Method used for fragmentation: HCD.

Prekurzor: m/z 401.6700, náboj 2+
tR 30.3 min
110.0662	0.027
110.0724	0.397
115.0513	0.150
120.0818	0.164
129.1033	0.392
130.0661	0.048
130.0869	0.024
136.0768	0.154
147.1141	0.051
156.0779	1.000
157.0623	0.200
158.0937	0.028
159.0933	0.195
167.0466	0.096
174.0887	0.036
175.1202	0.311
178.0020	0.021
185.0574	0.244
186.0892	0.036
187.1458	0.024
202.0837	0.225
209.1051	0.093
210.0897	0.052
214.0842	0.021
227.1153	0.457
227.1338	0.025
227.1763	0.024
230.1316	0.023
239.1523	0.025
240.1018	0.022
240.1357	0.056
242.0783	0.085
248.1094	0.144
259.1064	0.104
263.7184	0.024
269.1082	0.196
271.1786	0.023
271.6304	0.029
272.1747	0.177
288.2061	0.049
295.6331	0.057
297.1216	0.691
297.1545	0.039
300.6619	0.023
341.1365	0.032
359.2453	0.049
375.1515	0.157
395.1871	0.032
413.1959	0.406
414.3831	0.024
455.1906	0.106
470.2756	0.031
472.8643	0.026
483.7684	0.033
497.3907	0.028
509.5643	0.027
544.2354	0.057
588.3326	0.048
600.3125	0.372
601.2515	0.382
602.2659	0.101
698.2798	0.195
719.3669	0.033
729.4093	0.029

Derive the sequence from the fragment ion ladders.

The precursor has m/z 401.6700 and charge 2+, which gives a neutral mass of 801.325 Da.

y ions in order from the C-terminus, measured from water plus a proton (19.018):
y1 156.0779: +137.0601 = H
y2 227.1153: +71.0374 = A
y3 413.1959: +186.0806 = W
y4 544.2354: +131.0395 = M
Gap from the last y ion to MH+: 258.10 = maybe E + E

The b ions, taken from the N-terminus, build up from a proton (1.007):
b2 202.0837: +201.0764 = a gap, perhaps N + S
b3 259.1064: +57.0227 = G

Reading, N- to C-terminus: (201.0764 Da)GMWAH (unresolved stretches are given as masses).

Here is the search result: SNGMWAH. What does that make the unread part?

SN weighs 201.075, for the gap of 201.0764.
The peptide's calculated mass is 801.323 Da.

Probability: 0.99
Matched peaks:
immonium H	110.0724
y1	156.0779
immonium W	159.0933
a2	174.0887
b2-NH3	185.0574
b2	202.0837
y2-H2O	209.1051
y2	227.1153
b3-NH3	242.0783
b3	259.1064
int GMW	375.1515
y3-H2O	395.1871
y3	413.1959
y4	544.2354
y6-NH3	698.2798